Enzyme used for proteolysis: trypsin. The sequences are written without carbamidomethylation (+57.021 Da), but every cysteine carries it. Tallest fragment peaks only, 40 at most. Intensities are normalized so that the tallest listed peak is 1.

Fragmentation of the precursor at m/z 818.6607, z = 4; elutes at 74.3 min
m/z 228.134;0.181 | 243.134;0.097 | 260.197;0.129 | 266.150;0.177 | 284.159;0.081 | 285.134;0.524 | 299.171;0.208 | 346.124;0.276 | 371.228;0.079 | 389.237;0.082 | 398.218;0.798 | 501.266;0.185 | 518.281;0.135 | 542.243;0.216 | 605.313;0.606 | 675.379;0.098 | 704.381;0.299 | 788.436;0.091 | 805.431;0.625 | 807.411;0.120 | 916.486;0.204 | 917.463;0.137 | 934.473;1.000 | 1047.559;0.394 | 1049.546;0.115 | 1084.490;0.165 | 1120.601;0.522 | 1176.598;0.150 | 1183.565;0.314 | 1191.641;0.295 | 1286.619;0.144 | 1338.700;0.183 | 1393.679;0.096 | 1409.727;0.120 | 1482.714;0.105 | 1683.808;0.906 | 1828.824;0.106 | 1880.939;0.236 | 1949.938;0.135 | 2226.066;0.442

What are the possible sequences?
FHLPETTEEVKETAAPVSEEIETVSEEIK - 0.99

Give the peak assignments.
y8 934.473
b15 1683.808
b3 398.218
y7 805.431
y5 605.313
b2 285.134
y9 1047.559
b10 1183.565
y6 704.381
int SEE 346.124
int PVSEE 542.243
int PVS-H2O 266.150
b9 1084.490
y10 1176.598
y4 518.281
b18-NH3 1949.938
y2 260.197
int EI 243.134
y3 389.237
int PVS 284.159
y3-H2O 371.228